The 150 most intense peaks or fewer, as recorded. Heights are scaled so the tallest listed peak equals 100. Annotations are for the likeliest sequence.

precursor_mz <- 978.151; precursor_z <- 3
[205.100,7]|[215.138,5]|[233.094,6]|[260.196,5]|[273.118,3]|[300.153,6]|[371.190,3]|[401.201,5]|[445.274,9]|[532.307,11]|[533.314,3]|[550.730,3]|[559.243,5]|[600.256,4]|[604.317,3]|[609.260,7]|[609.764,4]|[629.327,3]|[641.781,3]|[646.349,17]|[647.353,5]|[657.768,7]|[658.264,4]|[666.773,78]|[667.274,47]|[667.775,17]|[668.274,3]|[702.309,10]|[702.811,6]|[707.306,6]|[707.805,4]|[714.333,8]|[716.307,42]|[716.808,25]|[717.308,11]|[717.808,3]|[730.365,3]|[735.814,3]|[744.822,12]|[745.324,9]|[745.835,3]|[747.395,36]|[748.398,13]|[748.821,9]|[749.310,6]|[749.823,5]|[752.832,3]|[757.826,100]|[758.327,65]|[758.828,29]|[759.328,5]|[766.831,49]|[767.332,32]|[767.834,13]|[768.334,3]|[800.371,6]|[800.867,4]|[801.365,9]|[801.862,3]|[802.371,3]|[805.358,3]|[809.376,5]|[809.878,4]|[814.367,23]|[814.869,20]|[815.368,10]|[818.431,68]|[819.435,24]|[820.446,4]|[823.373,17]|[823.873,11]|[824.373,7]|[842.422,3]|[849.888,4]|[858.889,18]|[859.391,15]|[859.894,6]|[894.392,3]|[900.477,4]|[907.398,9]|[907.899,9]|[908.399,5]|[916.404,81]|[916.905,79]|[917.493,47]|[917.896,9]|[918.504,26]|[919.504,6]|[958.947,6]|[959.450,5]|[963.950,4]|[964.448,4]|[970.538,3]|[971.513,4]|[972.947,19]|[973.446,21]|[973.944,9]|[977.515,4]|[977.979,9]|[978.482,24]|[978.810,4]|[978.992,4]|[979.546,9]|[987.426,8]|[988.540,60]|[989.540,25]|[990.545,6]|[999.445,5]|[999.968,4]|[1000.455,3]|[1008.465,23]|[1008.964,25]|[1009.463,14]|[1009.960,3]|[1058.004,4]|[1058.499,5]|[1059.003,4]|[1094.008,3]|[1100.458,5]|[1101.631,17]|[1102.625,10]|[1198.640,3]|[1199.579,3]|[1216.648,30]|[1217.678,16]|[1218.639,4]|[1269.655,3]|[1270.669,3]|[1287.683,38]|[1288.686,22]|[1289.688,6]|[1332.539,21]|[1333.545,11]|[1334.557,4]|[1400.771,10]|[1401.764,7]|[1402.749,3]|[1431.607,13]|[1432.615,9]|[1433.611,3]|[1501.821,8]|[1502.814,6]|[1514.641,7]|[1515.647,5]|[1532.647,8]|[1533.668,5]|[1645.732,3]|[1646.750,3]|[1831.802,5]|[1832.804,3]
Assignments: 260.196 = y2; 445.274 = y4; 532.307 = y5; 646.349 = y6; 747.395 = y7; 818.431 = y8; 917.493 = y9; 988.540 = y10; 1216.648 = y12; 1287.683 = y13; 1400.771 = y14; 1501.821 = y15; 233.094 = b2; 714.333 = b6; 801.365 = b7; 987.426 = b9; 609.260 = b11++; 1332.539 = b12; 666.773 = b12++; 1431.607 = b13; 716.307 = b13++; 1532.647 = b14; 766.831 = b14++; 1645.732 = b15; 823.373 = b15++; 858.889 = b16++; 1831.802 = b17; 916.404 = b17++; 972.947 = b18++; 1008.465 = b19++; 1058.004 = b20++; 629.327 = y6-NH3; 730.365 = y7-NH3; 900.477 = y9-NH3; 971.513 = y10-NH3; 1198.640 = y12-H2O; 600.256 = b11-H2O++; 657.768 = b12-H2O++; 707.306 = b13-H2O++; 1514.641 = b14-H2O; 757.826 = b14-H2O++; 814.367 = b15-H2O++; 849.888 = b16-H2O++; 907.398 = b17-H2O++; 963.950 = b18-H2O++; 205.100 = a2; 215.138 = int(TI); 273.118 = int(SGQ); 300.153 = int(IAD); 371.190 = int(ADLA); 401.201 = int(TIAD); 533.314 = y5 iso1; 609.764 = b11++ iso1; 647.353 = y6 iso1; 658.264 = b12-H2O++ iso1; 667.274 = b12++ iso1; 667.775 = b12++ iso2; 668.274 = b12++ iso3; 707.805 = b13-H2O++ iso1; 716.808 = b13++ iso1; 717.308 = b13++ iso2; 717.808 = b13++ iso3; 748.398 = y7 iso1; 758.327 = b14-H2O++ iso1; 758.828 = b14-H2O++ iso2; 759.328 = b14-H2O++ iso3; 767.332 = b14++ iso1; 767.834 = b14++ iso2; 768.334 = b14++ iso3; 802.371 = b7 iso1; 814.869 = b15-H2O++ iso1; 815.368 = b15-H2O++ iso2; 819.435 = y8 iso1; 823.873 = b15++ iso1; 824.373 = b15++ iso2; 859.391 = b16++ iso1; 859.894 = b16++ iso2; 907.899 = b17-H2O++ iso1; 908.399 = b17-H2O++ iso2; 916.905 = b17++ iso1; 918.504 = y9 iso1; 919.504 = y9 iso2; 964.448 = b18-H2O++ iso1; 973.446 = b18++ iso1; 973.944 = b18++ iso2; 989.540 = y10 iso1; 990.545 = y10 iso2; 1008.964 = b19++ iso1; 1009.463 = b19++ iso2; 1009.960 = b19++ iso3; 1058.499 = b20++ iso1; 1059.003 = b20++ iso2; 1288.686 = y13 iso1; 1289.688 = y13 iso2; 1333.545 = b12 iso1; 1334.557 = b12 iso2; 1401.764 = y14 iso1; 1432.615 = b13 iso1; 1433.611 = b13 iso2; 1502.814 = y15 iso1; 1515.647 = b14-H2O iso1; 1832.804 = b17 iso1
Candidate sequences: {"TMTSHRSGETEDVTIADLAVATNSGQIK": "99%"}
Modified residues: none
Formula: C120H202N36O47S
Monoisotopic mass: 2931.4244 Da
Explained intensity: 86%
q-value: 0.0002
Measured neutral mass: 2931.431 Da

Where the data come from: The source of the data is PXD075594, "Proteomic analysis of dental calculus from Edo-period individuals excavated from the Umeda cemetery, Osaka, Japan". Palaeoproteomic analysis of dental calculus from premodern commoners buried in an urban cemetery, used to identify dietary proteins and assess the accessibility of food items. Calculus from each individual was extracted separately, and EDTA and pellet fractions were analysed by LC-MS/MS alongside bone collagen stable isotope analysis. Calculus (<10 mg) decalcified with EDTA (Tryps-IN protocol); EDTA supernatant and washed pellet fractions digested with trypsin and Lys-C, C18 StageTip cleanup; LC-MS/MS on Orbitrap Q Exactive Plus. Sample details: organism: Homo sapiens; material: dental calculus (archaeological). Enzyme: trypsin. Instrument used: Q Exactive Plus. Fragmentation used: HCD.